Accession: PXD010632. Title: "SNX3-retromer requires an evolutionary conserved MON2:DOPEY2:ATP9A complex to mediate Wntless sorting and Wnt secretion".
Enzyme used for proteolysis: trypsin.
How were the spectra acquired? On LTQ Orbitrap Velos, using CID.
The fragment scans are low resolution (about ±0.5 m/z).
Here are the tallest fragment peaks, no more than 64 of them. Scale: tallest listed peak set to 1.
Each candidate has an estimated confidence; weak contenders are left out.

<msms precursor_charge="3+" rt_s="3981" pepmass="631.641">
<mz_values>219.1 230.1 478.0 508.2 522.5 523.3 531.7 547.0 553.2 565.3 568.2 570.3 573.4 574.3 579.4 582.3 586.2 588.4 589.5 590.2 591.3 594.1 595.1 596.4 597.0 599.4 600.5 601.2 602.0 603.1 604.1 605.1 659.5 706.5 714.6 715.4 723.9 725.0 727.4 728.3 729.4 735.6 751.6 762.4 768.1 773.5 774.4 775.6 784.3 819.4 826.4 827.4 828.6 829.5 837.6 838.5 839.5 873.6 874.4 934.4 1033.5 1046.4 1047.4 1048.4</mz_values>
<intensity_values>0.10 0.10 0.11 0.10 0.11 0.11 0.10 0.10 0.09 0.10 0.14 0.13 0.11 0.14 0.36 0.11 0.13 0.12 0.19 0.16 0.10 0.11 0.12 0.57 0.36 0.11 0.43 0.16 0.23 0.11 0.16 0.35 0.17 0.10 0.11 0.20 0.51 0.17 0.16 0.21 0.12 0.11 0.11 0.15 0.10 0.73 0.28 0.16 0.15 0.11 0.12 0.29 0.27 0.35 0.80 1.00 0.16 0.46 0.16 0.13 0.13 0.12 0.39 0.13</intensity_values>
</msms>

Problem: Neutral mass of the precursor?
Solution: Neutral mass = 3 × (m/z − 1.00728) = 1891.901 Da.

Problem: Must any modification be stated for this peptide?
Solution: Yes (carbamidomethylation on C6 and a heavy SILAC label on K16).

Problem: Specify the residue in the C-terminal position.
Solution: K = lysine.

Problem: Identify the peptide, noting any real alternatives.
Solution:
* FAEVEC[Carbamidomethyl]LAESHQHLSK[Label:13C(6)15N(2)]	firm

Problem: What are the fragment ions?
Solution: 219.1 b2, 579.4 y10(2+), 659.5 y11(2+), 723.9 y12(2+), 773.5 y13(2+), 826.4 b14(2+) or y7-H2O, 827.4 y7-NH3, 837.6 y14(2+), 873.6 y15(2+)

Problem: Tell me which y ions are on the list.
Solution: y10, y11, y12, y13, y14 and y15.